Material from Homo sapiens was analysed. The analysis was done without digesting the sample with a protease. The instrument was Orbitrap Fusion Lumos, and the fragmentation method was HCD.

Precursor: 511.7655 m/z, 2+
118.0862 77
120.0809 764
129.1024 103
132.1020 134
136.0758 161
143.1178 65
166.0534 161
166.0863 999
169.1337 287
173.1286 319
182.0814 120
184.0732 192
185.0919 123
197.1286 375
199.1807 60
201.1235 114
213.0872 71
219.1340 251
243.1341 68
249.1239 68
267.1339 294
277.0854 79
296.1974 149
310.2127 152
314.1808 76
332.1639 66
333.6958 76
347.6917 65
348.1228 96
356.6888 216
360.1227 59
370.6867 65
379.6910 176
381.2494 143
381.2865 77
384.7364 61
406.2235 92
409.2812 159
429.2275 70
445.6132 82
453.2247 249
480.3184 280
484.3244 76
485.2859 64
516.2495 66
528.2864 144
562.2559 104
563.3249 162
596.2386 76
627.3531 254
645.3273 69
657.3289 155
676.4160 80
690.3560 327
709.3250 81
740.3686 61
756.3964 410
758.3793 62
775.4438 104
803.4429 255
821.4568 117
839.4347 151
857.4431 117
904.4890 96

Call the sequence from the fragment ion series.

The precursor, m/z 511.7655 with charge state 2+, has neutral mass 1021.516 Da.

b series from the N-terminal end, starting value H+ (1.007):
b2 197.1286: +196.1213 = possibly P + V (order not shown)
b3 296.1974: +99.0688 = V
b4 409.2812: +113.0838 = L/I
b5 480.3184: +71.0372 = A
b6 627.3531: +147.0347 = M(+15.99)
b7 756.3964: +129.0433 = E
b8 857.4431: +101.0467 = T
Remaining mass between the last b ion and MH+ - H2O: 147.07 = F

Putting the steps together: <gap 196.1213>VLAM(ox)ETF. This is not a full sequence. L is written for L/I.

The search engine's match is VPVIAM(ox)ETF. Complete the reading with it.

196.1213 Da is VP, whose residues add up to 196.121.
Total: 1021.515 Da calculated, 1021.516 Da from the precursor.

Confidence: 95%
Fragment matches: 166.0863 [y1] | 120.0809 [F immonium] | 756.3964 [b7] | 197.1286 [b2] | 267.1339 [y2] | 169.1337 [a2] | 480.3184 [b5] | 627.3531 [b6] | 409.2812 [b4] | 657.3289 [internal PVIAM(ox)E] | 310.2127 [internal PVI] | 839.4347 [b8-H2O] | 296.1974 [b3] | 528.2864 [internal PVIAM(ox)] | 381.2494 [internal PVIA] | 857.4431 [b8] | 348.1228 [internal AM(ox)E] | 709.3250 [y6-H2O] | 277.0854 [internal M(ox)E] | 381.2865 [a4] | 596.2386 [y5-H2O] | 249.1239 [y2-H2O] | 332.1639 [internal IAM(ox)]